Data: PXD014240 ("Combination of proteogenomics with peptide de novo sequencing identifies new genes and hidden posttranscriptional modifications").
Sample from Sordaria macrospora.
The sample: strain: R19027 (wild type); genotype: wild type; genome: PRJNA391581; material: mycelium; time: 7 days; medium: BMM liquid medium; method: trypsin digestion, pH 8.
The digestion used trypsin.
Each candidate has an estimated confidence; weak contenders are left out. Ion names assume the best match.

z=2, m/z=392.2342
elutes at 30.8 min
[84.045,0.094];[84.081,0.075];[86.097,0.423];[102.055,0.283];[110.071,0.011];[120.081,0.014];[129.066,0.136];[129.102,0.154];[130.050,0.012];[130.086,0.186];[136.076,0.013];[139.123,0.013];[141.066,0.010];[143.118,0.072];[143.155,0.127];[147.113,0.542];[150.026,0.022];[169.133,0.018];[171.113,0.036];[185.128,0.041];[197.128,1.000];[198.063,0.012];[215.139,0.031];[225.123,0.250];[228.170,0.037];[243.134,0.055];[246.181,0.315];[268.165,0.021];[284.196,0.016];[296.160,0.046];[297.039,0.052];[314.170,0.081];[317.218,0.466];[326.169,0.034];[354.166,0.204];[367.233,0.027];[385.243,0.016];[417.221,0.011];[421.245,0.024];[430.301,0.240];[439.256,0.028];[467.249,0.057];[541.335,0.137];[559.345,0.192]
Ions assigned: 147.113 is y1 +K | 317.218 is y3 +GI | 430.301 is y4 +L | 559.345 is y5 +E | 225.123 is b2 +(-17.03)-QI | 354.166 is b3 +E | 467.249 is b4 +L | 129.102 is y1-H2O | 130.086 is y1-NH3 | 541.335 is y5-H2O | 84.045 is a1 | 197.128 is a2 | 326.169 is a3 | 439.256 is a4 | 143.118 is LG-CO internal | 171.113 is LG internal | 215.139 is IE-CO internal | 243.134 is IE internal | 284.196 is LGI internal | 84.081 is imm K-NH3 | 86.097 is imm L/I | 102.055 is imm E
Sequence: (-17.03)-QIELGIK
Conf.: 35%
Alternatives: (-17.03)-QILEGIK [30%]
These differ by one swap of neighbours.